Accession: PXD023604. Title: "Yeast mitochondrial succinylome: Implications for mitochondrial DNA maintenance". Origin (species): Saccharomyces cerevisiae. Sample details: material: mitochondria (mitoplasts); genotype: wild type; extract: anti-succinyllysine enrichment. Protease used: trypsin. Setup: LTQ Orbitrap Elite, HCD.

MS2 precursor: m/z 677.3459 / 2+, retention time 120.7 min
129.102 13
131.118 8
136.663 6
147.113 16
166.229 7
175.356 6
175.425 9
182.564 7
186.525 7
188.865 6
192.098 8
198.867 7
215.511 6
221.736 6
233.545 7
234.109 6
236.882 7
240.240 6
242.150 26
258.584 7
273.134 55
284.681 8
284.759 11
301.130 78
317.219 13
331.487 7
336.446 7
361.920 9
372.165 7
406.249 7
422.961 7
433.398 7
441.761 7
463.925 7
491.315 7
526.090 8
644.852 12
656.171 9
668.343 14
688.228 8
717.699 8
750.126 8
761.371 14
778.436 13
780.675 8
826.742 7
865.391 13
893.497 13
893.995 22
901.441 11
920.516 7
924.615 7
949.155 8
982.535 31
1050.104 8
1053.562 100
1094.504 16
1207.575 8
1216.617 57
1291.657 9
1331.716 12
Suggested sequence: HYAFELFEGLK
How sure: secure, 99%
Other contenders: none
Molecular formula: C66H92N14O17
Theoretical neutral mass: 1352.6765 Da
Precursor error: +0.6 ppm
Bond coverage: 7 of 10
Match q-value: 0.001
From protein: Branched-chain-amino-acid aminotransferase, mitochondrial (BAT1, P38891)
Position in protein: 87-97
Neutral mass: 1352.677 Da
Residues the ladder does not order: F4-L6, F7-E8
Matched peaks: {"147.113": "y1", "317.219": "y3", "982.535": "y8", "1053.562": "y9", "1216.617": "y10", "301.130": "b2", "372.165": "b3", "761.371": "b6", "1094.504": "b9", "1207.575": "b10", "129.102": "y1-H2O", "273.134": "a2", "668.343": "prec-H2O^2+"}